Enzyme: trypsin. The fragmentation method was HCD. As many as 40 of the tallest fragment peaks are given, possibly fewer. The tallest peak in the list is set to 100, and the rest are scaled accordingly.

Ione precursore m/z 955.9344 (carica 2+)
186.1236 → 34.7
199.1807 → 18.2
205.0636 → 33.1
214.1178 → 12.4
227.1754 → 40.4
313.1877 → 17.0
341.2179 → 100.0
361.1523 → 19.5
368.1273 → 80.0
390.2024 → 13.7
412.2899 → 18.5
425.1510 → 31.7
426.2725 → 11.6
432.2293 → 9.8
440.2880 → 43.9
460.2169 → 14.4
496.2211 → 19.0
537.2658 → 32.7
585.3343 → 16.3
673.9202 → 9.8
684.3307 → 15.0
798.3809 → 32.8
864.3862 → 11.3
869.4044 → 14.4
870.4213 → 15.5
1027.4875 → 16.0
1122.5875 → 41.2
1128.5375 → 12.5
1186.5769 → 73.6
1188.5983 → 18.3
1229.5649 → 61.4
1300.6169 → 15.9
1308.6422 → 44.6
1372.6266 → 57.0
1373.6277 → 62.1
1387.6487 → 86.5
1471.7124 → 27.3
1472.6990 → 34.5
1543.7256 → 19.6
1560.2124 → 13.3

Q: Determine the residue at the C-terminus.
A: Lysine [K].

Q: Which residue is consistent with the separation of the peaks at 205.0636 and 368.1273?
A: gap=163.0637; residue=tyrosine (Y); residue mass=163.0633

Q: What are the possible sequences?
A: {"M[+15.9949]GYGVSATTGTANFFNEK": "firm"}

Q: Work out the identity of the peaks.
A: y13 (1387.65), b3 (368.13), y11 (1229.56), b2 (205.06), y6 (798.38), y4 (537.27), b4 (425.15), y15 (1543.73), b4-CH4SO (361.15), y9 (1027.49), y12 (1300.62), y5 (684.33), y7 (869.40), b5-CH4SO (460.22), y3 (390.20), y10 (1128.54)